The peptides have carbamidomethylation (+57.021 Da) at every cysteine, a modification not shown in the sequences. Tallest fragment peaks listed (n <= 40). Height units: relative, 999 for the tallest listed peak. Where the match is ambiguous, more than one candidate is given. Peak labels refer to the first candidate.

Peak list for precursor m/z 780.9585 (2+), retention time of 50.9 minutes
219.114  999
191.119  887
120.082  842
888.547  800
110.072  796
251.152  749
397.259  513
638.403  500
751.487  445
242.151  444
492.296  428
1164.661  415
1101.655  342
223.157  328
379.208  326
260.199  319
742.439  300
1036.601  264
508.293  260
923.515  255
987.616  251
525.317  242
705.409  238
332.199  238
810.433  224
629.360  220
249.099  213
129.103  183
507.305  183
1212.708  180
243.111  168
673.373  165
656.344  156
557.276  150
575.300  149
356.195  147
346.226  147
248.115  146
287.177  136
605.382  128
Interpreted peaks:
260.199: y2
397.259: y3
525.317: y4
638.403: y5
751.487: y6
888.547: y7
987.616: y8
1101.655: y9
219.114: b2
332.199: b3
673.373: b6
810.433: b7
923.515: b8
1036.601: b9
1164.661: b10
129.103: y1-H2O
507.305: y4-H2O
508.293: y4-NH3
557.276: b5-NH3
656.344: b6-NH3
191.119: a2
223.157: int HL-CO
242.151: int LQ
243.111: int QN
251.152: int HL
356.195: int LQN
379.208: int LQH
492.296: int HLLQ
110.072: H immonium
120.082: F immonium
Best hit: AFLQNVHLLQHLK (99%)
PTMs: none | Formula: C73H117N21O17 | Precursor mass error: +5.6 ppm | Backbone bonds with an ion: 10 of 12 | Protein: Zinc finger imprinted 2 (ZIM2, Q9NZV7) | Location: 420-432 | Order not shown by the fragments: A1-F2, L12-K13

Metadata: The sample originates from Homo sapiens. Digested with trypsin. Fragmentation method: HCD.